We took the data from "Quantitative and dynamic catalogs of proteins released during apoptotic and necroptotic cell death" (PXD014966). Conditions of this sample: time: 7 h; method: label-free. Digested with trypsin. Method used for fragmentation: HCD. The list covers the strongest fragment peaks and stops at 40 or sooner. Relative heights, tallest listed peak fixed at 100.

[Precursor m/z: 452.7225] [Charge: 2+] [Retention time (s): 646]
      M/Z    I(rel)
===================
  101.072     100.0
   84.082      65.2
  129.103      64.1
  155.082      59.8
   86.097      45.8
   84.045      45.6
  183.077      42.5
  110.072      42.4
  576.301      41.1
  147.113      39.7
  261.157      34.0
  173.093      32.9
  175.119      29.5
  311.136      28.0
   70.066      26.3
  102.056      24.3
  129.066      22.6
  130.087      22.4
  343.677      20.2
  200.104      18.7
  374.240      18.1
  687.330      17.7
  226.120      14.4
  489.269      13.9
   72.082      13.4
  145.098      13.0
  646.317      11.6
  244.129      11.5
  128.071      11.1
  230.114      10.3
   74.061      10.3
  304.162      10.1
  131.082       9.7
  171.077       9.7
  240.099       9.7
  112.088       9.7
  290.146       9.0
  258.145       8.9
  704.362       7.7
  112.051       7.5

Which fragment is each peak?
84.045: imm. E-H2O, 84.082: imm. K-NH3, 86.097: imm. L/I, 101.072: imm. Q, 102.056: a1, 129.103: y1-H2O, 130.087: y1-NH3, 147.113: y1, 173.093: a2, 183.077: b2-H2O, 244.129: y2-NH3, 261.157: y2, 311.136: b3-H2O, 343.677: y6-H2O^2+, 374.240: y3, 489.269: y4, 576.301: y5, 687.330: y6-NH3, 704.362: y6

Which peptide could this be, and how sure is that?
EAQSDLNK
Probability correct: 0.99

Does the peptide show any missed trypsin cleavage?
There are none.

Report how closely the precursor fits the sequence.
Against the calculated m/z of 452.7222, the error is +0.7 ppm.

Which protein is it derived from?
E3 ubiquitin-protein ligase BRE1A (RNF20, Q5VTR2), residues 503 to 510.